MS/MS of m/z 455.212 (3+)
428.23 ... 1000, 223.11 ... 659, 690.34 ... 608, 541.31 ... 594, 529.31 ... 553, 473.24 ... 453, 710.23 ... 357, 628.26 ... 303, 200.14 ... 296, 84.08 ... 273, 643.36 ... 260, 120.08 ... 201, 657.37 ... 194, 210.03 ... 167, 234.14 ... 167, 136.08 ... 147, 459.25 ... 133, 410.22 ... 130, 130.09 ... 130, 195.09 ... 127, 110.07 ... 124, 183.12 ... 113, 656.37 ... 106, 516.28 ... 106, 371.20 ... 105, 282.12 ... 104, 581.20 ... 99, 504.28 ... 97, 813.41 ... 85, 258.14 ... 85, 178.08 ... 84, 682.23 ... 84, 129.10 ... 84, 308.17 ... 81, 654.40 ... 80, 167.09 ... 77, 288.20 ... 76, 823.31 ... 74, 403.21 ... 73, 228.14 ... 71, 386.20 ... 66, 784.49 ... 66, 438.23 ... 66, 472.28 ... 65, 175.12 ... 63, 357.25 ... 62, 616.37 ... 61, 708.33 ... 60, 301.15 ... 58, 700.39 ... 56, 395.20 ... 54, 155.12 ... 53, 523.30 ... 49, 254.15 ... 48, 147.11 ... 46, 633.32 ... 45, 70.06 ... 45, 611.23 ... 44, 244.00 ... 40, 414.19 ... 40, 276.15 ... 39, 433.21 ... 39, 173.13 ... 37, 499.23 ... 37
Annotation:
147.11	y1
234.14	y2
371.20	y3
428.23	y4
541.31	y5
654.40	y6
301.15	b3
581.20	b5
710.23	b6
823.31	b7
129.10	y1-H2O
130.09	y1-NH3
410.22	y4-H2O
523.30	y5-H2O
282.12	internal-GHS
308.17	internal-LGH
395.20	internal-LGHS
84.08	imm K-NH3
110.07	imm H
Interpretation: KGDEC[Trioxidation]ELLGHSK (probable)
Modifications: trioxidation on C5
Share of listed intensity explained: 37%
Backbone bonds with an ion: 8 of 11
Protein match: Elongation factor Tu, mitochondrial (TUFM, P49411)
Organism: Homo sapiens
Measured neutral mass: 1362.614 Da
Residues the ladder does not order: K1-D3, E4-C5

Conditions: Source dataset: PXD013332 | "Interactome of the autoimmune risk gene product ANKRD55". Sample: Homo sapiens. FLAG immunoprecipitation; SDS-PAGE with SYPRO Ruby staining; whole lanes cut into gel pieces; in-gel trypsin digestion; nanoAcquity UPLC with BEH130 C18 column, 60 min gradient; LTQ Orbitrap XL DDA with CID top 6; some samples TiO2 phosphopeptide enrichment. Recorded for this sample: strain: HEK293; material: cells; genotype: overexpression of FLAG-ANKRD55 isoform 001; extract: total protein extract, FLAG immunoprecipitate; method: nanoLC-MS/MS, LTQ Orbitrap XL, DDA CID. Proteins were digested with trypsin. The spectra were recorded with CID fragmentation.